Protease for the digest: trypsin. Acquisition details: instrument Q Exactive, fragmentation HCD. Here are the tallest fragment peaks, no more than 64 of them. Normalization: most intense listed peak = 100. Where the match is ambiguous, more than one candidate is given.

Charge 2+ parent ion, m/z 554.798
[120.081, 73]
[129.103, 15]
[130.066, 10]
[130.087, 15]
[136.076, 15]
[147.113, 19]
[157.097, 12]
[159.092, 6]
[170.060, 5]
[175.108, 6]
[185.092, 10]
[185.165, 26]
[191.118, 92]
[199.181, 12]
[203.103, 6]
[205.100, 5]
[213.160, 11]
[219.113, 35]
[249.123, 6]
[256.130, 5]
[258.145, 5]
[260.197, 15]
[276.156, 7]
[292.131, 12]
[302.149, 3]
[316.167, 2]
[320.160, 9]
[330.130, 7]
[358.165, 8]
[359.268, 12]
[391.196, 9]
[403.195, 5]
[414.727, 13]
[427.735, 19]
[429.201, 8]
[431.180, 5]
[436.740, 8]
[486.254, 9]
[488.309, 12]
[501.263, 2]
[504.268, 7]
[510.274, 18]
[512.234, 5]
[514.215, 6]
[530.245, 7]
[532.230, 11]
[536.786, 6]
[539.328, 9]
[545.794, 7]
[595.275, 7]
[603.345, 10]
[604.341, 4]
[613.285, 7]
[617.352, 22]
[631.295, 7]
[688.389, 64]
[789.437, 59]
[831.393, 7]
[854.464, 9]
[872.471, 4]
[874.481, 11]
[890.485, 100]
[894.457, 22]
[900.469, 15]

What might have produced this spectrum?
AFTTAEEVIK
P(correct): 0.99

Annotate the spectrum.
F immonium (120.081), y1-H2O (129.103), y1-NH3 (130.087), y1 (147.113), TT-CO internal (175.108), TT-H2O internal (185.092), VI-CO internal (185.165), a2 (191.118), TT internal (203.103), VI internal (213.160), b2 (219.113), FT internal (249.123), y2 (260.197), b3-H2O (302.149), b3 (320.160), AEE internal (330.130), y3 (359.268), b4-H2O (403.195), AEEV internal (429.201), TAEE internal (431.180), y8-H2O^2+ (436.740), y4 (488.309), y9-H2O^2+ (510.274), precursor-H2O^2+ (545.794), y5 (617.352), y6 (688.389), y7 (789.437), b8-H2O (831.393), y8-H2O (872.471), y8 (890.485)